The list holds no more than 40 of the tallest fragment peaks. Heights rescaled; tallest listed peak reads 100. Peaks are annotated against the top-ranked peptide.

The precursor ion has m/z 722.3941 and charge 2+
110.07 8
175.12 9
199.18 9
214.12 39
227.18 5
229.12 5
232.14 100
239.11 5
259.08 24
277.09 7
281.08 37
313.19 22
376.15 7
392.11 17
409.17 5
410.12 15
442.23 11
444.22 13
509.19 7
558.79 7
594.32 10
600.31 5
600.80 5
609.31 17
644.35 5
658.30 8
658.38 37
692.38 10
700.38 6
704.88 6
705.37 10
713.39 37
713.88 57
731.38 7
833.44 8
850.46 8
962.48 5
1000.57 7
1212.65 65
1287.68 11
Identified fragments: 175.12 y1 +R | 232.14 y2 +G | 444.22 y4 +PD | 850.46 y7 +HIR | 558.79 y9^2+ +HE | 609.31 y10^2+ +T | 227.18 b2 +LI | 594.32 b5 +THE | 731.38 b6 +H | 1000.57 b8 +IR | 1212.65 b10 +PD | 833.44 y7-NH3 | 962.48 y8-NH3 | 600.80 y10-NH3^2+ | 199.18 a2 | 713.39 prec-H2O^2+ | 713.88 prec-NH3^2+ | 239.11 internal TH | 110.07 imm. H
What it could be:
1. LITHEHIRPDGR (high)
Chemical formula: C62H102N22O18; Calculated monoisotopic mass: 1442.7742 Da; Intensity explained: 56%; Organism: Dehalobacter restrictus; Measured neutral mass: 1442.774 Da; Stretches of unproven order: H4-E5, I7-R8, P9-D10

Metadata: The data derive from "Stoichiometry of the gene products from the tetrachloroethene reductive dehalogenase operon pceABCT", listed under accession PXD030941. The origin of the sample is Dehalobacter restrictus. Proteins were digested with trypsin. Fragmentation by HCD; spectra measured on Orbitrap Exploris 480.